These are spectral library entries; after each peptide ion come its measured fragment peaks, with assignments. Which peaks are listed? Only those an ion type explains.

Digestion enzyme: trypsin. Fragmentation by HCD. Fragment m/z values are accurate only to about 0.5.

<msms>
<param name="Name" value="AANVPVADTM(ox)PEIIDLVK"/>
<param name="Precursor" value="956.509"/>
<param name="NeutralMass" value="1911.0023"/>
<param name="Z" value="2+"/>
<Mz>246.24 257.13 328.26 339.37 356.25 357.20 359.58 456.35 587.47 779.23 926.72 927.76 1073.75 1083.75 1289.91 1540.18 1557.06 1558.12</Mz>
<RelativeIntensity>0.09 0.79 0.50 0.10 0.48 0.11 0.07 0.07 0.08 0.41 0.51 0.07 0.09 0.10 0.15 0.08 1.00 0.60</RelativeIntensity>
<assignment>"y2" "b3" "a4" "b4-NH3" "b4" "b4 isotope" "y3" "y4-H2O" "y5" "y14 2+" "y8" "y8 isotope" "y9" "b11" "y11" "y14-NH3" "y14" "y14 isotope"</assignment>
</msms>
Estimated confidence: almost certain

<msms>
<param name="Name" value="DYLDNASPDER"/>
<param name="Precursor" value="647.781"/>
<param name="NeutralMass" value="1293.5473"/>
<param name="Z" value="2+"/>
<Mz>136.19 157.11 175.20 251.14 279.07 287.22 304.19 392.23 402.20 516.36 517.39 586.32 603.34 604.24 674.44 788.39 903.55 904.66 1016.64 1017.66</Mz>
<RelativeIntensity>0.11 0.14 0.24 1.00 0.60 0.11 0.66 0.16 0.19 0.52 0.09 0.13 0.65 0.15 0.47 0.53 0.74 0.19 0.28 0.11</RelativeIntensity>
<assignment>"imm. Y" "y1-H2O" "y1" "a2" "b2" "y2-NH3" "y2" "b3" "y3-NH3" "y4" "y4 isotope" "y5-NH3" "y5" "y5 isotope" "y6" "y7" "y8" "y8 isotope" "y9" "y9 isotope"</assignment>
</msms>
Estimated confidence: almost certain

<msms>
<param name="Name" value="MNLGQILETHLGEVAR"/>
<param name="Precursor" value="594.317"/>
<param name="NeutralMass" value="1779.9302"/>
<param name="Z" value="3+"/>
<Mz>175.27 246.24 442.20 644.56 712.08 882.67 1011.77 1237.90</Mz>
<RelativeIntensity>0.36 1.00 0.51 0.64 0.64 0.72 0.60 0.43</RelativeIntensity>
<assignment>"y1" "b2 or y2" "y8 2+" "y6" "y13 2+" "y8" "y9" "y11"</assignment>
</msms>
Estimated confidence: almost certain

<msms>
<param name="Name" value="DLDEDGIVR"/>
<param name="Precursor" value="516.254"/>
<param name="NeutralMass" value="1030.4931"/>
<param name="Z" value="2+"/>
<Mz>157.17 175.17 201.15 229.13 257.18 274.24 344.22 387.37 444.36 559.41 560.43 688.55 689.56 785.46 786.48 803.57 804.56</Mz>
<RelativeIntensity>0.04 0.14 1.00 0.19 0.03 0.07 0.08 0.03 0.30 0.28 0.04 0.28 0.07 0.03 0.04 0.73 0.13</RelativeIntensity>
<assignment>"y1-H2O" "y1" "a2" "b2" "y2-NH3" "y2" "b3" "y3" "y4" "y5" "y5 isotope" "y6" "y6 isotope" "y7-H2O" "y7-NH3" "y7" "y7 isotope"</assignment>
</msms>
Estimated confidence: almost certain

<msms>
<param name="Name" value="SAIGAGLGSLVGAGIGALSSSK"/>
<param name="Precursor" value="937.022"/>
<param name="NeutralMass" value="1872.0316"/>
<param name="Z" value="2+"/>
<Mz>321.25 329.28 372.26 382.22 408.28 439.29 457.38 474.47 521.35 542.45 552.41 627.43 649.52 714.61 809.72 819.61 820.57 890.49 947.70 948.72 1046.85 1047.89 1159.92 1246.99 1304.02 1304.97 1474.14 1602.18</Mz>
<RelativeIntensity>0.14 0.11 0.13 0.11 0.31 0.19 0.11 0.13 0.18 0.18 0.22 0.20 0.22 0.11 0.14 0.41 0.12 0.12 1.00 0.28 0.54 0.20 0.13 0.12 0.67 0.15 0.31 0.16</RelativeIntensity>
<assignment>"y3" "b4" "a5" "b5-H2O" "y4" "b6-H2O" "b6" "y11 2+" "y5" "a7" "b7-H2O" "b8" "y7" "b9" "b10-H2O" "y9" "y9 isotope" "y10" "y11" "y11 isotope" "y12" "y12 isotope" "y13" "y14" "y15" "y15 isotope" "y17" "y19"</assignment>
</msms>
Estimated confidence: almost certain